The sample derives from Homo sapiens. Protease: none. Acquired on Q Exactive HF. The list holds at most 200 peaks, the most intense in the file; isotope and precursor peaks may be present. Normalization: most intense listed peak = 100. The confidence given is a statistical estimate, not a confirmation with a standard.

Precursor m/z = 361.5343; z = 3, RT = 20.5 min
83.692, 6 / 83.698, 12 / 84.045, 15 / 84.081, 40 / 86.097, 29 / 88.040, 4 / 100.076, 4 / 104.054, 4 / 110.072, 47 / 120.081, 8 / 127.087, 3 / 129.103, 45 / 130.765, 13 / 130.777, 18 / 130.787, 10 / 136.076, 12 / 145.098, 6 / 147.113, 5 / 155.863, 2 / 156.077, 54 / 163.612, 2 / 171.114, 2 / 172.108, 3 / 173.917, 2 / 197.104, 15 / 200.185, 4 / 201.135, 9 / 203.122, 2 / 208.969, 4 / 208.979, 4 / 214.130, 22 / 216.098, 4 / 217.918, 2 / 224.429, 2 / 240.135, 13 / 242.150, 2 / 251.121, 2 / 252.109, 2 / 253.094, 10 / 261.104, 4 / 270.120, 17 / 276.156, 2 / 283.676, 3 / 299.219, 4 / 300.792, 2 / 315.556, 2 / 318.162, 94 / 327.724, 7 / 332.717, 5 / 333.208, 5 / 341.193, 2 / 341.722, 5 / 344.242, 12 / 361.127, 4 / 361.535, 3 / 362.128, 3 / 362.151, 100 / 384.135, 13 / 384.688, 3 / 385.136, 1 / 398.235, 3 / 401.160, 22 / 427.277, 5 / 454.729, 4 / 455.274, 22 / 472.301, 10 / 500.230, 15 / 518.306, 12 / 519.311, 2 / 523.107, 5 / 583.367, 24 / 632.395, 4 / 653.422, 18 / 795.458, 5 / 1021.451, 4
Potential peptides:
* GRLQKVMNH	99%
Modifications: none
Molecular formula: C45H79N17O12S
Error: -0.4 ppm
Bond coverage: 6 of 8
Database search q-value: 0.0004
Measured neutral mass: 1081.581 Da
Residues whose order the peaks leave open: G1-R2, L3-Q4
Fragment annotation: 84.05 is imm Q-NH3 | 84.08 is imm K-NH3 | 86.10 is imm L/I | 104.05 is imm M | 110.07 is imm H | 156.08 is y1 | 197.10 is b2-NH3 | 214.13 is b2 | 242.15 is int(LQ) | 252.11 is y2-H2O | 253.09 is y2-NH3 | 270.12 is y2 | 283.68 is b5-NH3²⁺ | 299.22 is a3 | 332.72 is b6-H2O²⁺ | 333.21 is b6-NH3²⁺ | 341.72 is b6²⁺ | 361.54 is precursor³⁺ | 384.14 is y3-NH3 | 385.14 is y3-NH3 M+1 | 398.24 is b7-H2O²⁺ | 401.16 is y3 | 427.28 is a4 | 455.27 is b4 | 500.23 is y4 | 583.37 is b5